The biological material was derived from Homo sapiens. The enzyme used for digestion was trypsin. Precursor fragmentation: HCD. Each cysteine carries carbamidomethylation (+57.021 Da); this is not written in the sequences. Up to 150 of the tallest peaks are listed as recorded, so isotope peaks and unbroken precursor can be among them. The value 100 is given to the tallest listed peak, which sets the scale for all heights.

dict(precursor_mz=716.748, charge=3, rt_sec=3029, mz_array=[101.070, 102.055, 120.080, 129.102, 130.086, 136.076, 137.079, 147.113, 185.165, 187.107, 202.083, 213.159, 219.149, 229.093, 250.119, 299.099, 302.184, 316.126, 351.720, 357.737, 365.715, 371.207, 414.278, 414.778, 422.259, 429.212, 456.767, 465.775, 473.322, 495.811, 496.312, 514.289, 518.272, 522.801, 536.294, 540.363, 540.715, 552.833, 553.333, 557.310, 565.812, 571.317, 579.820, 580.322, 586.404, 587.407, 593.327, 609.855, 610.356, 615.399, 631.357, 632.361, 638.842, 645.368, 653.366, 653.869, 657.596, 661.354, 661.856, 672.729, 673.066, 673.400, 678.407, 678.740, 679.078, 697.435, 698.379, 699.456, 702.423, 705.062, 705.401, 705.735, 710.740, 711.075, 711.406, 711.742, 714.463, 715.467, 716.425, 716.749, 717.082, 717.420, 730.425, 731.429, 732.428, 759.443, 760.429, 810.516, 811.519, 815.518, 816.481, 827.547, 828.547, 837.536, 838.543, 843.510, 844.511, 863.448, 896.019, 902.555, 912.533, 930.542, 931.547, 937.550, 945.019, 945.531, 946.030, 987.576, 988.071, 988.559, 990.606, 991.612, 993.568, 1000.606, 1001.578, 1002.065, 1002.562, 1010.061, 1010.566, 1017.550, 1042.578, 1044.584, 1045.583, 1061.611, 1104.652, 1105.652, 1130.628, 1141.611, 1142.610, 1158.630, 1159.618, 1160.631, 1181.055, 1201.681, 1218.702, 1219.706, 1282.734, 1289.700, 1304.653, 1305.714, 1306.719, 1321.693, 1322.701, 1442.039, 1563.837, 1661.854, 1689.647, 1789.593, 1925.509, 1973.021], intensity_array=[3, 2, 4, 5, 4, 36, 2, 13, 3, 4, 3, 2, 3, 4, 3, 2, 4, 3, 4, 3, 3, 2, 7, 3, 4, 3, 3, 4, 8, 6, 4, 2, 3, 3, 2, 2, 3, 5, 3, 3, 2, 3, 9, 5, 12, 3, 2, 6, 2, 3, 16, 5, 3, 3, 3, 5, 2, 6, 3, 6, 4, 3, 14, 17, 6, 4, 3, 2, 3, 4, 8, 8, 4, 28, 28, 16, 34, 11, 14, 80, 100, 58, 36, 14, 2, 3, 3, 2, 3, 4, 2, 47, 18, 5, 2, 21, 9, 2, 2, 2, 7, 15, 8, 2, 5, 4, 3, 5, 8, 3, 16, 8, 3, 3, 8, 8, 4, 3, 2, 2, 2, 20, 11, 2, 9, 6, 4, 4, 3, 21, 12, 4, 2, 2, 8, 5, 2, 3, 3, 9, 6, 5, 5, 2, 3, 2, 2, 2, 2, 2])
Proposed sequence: DVRFIVLSNNYLQIRGIK, almost certain
Modified residues: none
Chemical formula: C98H162N28O26
Theoretical neutral mass: 2147.2215 Da
Explained intensity: 82%
Bonds covered: 15 of 17
Neutral mass: 2147.222 Da
Residues whose order the peaks leave open: V2-R3, R15-G16
Peak labels: 717.08 -> p+++ isotope, 716.75 -> p+++, 717.42 -> p+++ 2nd isotope, 827.55 -> y7, 136.08 -> Imm-Y, 730.43 -> b6, 714.46 -> y6, 711.41 -> p-NH3+++ isotope, 711.08 -> p-NH3+++, 843.51 -> b7, 1158.63 -> b10, 1044.58 -> b9, 828.55 -> y7 isotope, 678.74 -> y17+++ isotope, 990.61 -> y8, 711.74 -> p-NH3+++ 2nd isotope, 631.36 -> b5, 930.54 -> b8, 678.41 -> y17+++, 731.43 -> b6 isotope, 147.11 -> y1, 586.40 -> y5, 1045.58 -> b9 isotope, 715.47 -> y6 isotope, 1104.65 -> y9, 844.51 -> b7 isotope, 579.82 -> b10++, 1305.71 -> y11, 931.55 -> b8 isotope, 1001.58 -> b17++, 1218.70 -> y10, 991.61 -> y8 isotope, 473.32 -> y4, 414.28 -> y7++, 912.53 -> b8-H2O, 679.08 -> y17+++ 2nd isotope, 609.86 -> y10++, 661.35 -> b11++, 1306.72 -> y11 isotope, 1105.65 -> y9 isotope, 495.81 -> y8++, 1322.70 -> b11 isotope, 129.10 -> y1-H2O, 632.36 -> b5 isotope, 552.83 -> y9++, 1219.71 -> y10 isotope, 580.32 -> b10++ isotope, 1321.69 -> b11, 945.02 -> b16++, 1141.61 -> b10-NH3, 422.26 -> b7++, 496.31 -> y8++ isotope, 815.52 -> a7, 1130.63 -> a10, 710.74 -> p-H2O+++, 120.08 -> Imm-F, 130.09 -> y1-NH3, 187.11 -> a2, 465.78 -> b8++, 697.44 -> y6-NH3, 229.09 -> internal NN, 414.78 -> y7++ isotope, 587.41 -> y5 isotope, 365.72 -> b6++, 429.21 -> internal LSNN, 185.17 -> internal IV-CO, 202.08 -> internal SN, 653.37 -> y11++, 316.13 -> internal SNN, 1142.61 -> b10-NH3 isotope, 522.80 -> b9++, 518.27 -> b4, 456.77 -> b8-H2O++, 661.86 -> b11++ isotope, 101.07 -> Imm-Q, 759.44 -> y13++, 1304.65 -> b11-NH3, 357.74 -> y6++, 553.33 -> y9++ isotope, 1201.68 -> y10-NH3, 371.21 -> b3, 610.36 -> y10++ isotope, 732.43 -> b6 2nd isotope, 810.52 -> y7-NH3, 137.08 -> Imm-Y isotope, 514.29 -> b9-NH3++, 213.16 -> internal IV